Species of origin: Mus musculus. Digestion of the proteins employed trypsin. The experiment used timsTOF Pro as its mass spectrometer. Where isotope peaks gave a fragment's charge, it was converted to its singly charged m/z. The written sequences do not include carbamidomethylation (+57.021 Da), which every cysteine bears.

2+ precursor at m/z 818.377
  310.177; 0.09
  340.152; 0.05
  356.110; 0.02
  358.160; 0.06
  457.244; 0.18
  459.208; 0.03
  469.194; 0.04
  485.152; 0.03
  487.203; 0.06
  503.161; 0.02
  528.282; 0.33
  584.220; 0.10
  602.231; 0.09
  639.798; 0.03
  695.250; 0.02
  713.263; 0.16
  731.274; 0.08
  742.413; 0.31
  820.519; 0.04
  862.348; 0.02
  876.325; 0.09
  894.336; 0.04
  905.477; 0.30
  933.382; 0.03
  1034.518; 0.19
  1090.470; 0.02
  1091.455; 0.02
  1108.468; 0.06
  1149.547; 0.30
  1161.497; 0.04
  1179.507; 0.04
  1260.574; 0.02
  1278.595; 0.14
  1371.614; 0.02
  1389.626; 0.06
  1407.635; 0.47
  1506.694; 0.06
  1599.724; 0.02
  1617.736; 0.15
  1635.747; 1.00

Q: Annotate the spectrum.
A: {"y2": 310.177, "b3-H2O": 340.152, "b3": 358.160, "y3": 457.244, "a4": 459.208, "b4-H2O": 469.194, "b4": 487.203, "int(EEDE)": 503.161, "y4": 528.282, "b5-H2O": 584.220, "b5": 602.231, "y9^2": 639.798, "b6-H2O": 713.263, "b6": 731.274, "y5": 742.413, "b7-H2O": 876.325, "b7": 894.336, "y6": 905.477, "y7": 1034.518, "b8": 1108.468, "y8": 1149.547, "b9-H2O": 1161.497, "b9": 1179.507, "y9-H2O": 1260.574, "y9": 1278.595, "y10-H2O": 1389.626, "y10": 1407.635, "y11": 1506.694, "p": 1635.747}

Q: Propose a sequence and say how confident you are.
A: EVEEDEYK[hydroxyisobutyryl]AFYK
Estimated confidence: 90%
Competing matches: none